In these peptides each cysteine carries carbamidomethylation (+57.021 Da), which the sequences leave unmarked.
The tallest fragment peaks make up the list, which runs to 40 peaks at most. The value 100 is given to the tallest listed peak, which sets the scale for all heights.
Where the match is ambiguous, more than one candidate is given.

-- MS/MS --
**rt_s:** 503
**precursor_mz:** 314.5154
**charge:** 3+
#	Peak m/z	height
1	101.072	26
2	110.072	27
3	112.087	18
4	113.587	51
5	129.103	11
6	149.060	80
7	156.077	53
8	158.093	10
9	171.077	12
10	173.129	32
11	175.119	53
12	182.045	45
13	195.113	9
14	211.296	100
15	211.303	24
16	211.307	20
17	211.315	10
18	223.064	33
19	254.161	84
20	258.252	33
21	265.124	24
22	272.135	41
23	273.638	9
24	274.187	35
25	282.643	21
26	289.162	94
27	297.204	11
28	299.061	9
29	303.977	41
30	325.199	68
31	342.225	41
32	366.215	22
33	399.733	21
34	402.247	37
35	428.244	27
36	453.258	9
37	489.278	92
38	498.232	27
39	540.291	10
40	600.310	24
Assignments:
- y1 +R, 175.119
- y2 +N, 289.162
- y3 +I, 402.247
- y4 +S, 489.278
- b2 +RP, 254.161
- b3 +A, 325.199
- b4 +Q, 453.258
- b5 +S, 540.291
- y1-NH3, 158.093
- y2-NH3, 272.135
- y5-NH3, 600.310
- a3, 297.204
- Q immonium, 101.072
- R-NH3 immonium, 112.087
Peptide matches:
  RPAQSINR (confident, 99%)
Elemental formula: C38H68N16O12
Theoretical neutral mass: 940.5203 Da
Precursor mass error: +4.4 ppm
Order not shown by the fragments: R1-P2

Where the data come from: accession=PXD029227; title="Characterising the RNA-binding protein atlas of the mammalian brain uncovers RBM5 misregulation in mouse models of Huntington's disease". Species: Mus musculus. The study develops brain-pCLAP, a UV cross-linking and oligo(dT) pull-down workflow that identifies RNA-binding proteins and their RNA-binding regions in mouse brain. In these runs, one hemisphere of each wild-type mouse brain was UV cross-linked and the other was left un-cross-linked as background control. Four mice were used. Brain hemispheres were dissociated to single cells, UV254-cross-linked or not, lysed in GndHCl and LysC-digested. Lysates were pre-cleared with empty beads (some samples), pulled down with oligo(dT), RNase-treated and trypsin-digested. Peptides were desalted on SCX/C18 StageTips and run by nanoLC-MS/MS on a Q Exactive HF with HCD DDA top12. Recorded for this sample: material: brain hemisphere dissociated cells; genotype: wild type (R6/2 littermate); treatment: UV cross-linked (254 nm); extract: oligo(dT) pull-down of RNA-bound peptides; method: Q Exactive HF, C18 nanoLC, DDA. Peptides were produced with trypsin as the protease. Fragmentation mode: HCD.